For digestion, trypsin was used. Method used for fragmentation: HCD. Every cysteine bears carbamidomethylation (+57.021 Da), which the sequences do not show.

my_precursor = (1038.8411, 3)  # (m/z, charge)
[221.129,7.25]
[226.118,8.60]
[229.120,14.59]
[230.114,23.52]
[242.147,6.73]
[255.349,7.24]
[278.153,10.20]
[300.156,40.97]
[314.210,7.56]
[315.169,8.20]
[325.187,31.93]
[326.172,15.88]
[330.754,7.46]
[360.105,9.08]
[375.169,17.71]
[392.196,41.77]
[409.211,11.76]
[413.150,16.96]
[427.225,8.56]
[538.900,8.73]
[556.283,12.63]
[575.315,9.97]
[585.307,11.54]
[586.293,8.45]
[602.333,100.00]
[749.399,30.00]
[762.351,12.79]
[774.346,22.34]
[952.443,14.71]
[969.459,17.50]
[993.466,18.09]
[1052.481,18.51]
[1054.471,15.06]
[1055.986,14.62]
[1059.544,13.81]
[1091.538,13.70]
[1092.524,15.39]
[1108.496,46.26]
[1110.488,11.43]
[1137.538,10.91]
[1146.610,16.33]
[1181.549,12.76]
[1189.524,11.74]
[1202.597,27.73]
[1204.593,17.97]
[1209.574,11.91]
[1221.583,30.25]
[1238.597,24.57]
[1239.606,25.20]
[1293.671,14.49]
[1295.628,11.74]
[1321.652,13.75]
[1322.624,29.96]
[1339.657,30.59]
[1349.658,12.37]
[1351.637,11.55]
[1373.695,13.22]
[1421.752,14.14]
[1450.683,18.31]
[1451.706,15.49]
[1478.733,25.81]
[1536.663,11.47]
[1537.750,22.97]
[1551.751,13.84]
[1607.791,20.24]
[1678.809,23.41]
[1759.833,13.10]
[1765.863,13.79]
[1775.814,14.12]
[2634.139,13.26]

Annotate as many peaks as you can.
229.120  internal-ID
230.114  internal-TQ
278.153  y2
300.156  b3
325.187  internal-PIN
326.172  internal-PDI
360.105  internal-DDE
375.169  y3-NH3
392.196  y3
585.307  y5-NH3
602.333  y5
749.399  y6
993.466  y8
1091.538  b10
1108.496  y9
1221.583  y10
1238.597  b11
1239.606  b11 iso1
1321.652  b12-H2O
1322.624  b12-NH3
1339.657  b12
1349.658  y11
1450.683  y12
1551.751  b14
1678.809  y14
1765.863  b16

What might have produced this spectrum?
AIDAPMIHNQFTPDITQLDDEFPINMK (prob. 0.99)

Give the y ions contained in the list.
y2, y3, y5, y6, y8, y9, y10, y11, y12 and y14.

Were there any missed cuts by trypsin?
Missed sites: 0.